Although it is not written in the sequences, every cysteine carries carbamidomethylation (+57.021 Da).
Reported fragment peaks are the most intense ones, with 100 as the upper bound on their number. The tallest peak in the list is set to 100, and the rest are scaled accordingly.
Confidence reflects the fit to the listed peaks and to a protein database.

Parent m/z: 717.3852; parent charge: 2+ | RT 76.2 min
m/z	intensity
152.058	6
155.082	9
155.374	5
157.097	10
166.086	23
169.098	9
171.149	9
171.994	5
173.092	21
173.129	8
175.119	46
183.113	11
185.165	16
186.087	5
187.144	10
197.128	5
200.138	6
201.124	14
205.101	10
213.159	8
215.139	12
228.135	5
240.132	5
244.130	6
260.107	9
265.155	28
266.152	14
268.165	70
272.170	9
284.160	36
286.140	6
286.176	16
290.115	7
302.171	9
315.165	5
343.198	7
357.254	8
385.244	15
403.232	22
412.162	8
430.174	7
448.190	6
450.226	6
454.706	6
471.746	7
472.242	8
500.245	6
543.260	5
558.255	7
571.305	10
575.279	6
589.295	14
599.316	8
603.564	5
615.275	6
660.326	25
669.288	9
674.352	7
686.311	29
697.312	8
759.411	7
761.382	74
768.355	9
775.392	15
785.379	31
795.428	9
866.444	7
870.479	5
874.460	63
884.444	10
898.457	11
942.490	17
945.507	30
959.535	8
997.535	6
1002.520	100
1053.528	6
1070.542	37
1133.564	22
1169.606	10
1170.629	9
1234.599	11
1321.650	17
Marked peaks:
155.082 → b2-H2O
166.086 → y1
173.092 → b2
265.155 → y2
268.165 → b3-H2O
286.140 → internal VAD
286.176 → b3
315.165 → internal ADK
385.244 → b4
471.746 → b9++
500.245 → internal KNEQ
571.305 → b6
795.428 → b8-H2O
942.490 → b9
1053.528 → b10-NH3
1070.542 → b10
1169.606 → b11
What it could be: {"ATLVADKNEQVVF": "99%"}
Elemental formula: C64H104N16O21
Error: -0.2 ppm
Explained intensity: 24%
Cleavages seen: 8 of 12
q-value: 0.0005
Protein match: Large ribosomal subunit protein uL23 (rplW, Q1LI39)
Taxon: Cupriavidus metallidurans
Measured neutral mass: 1432.756 Da
Specificity: one end was not made by the enzyme
Residues whose order the peaks leave open: A1-T2, A5-D6, K7-E9

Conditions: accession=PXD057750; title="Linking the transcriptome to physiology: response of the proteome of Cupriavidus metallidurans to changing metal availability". The sample under study is from Cupriavidus metallidurans CH34. Experimental condition: medium: Tris-buffered mineral salt medium with sodium gluconate. Protein cleavage by trypsin. Run on Orbitrap Exploris 480, fragmented with HCD.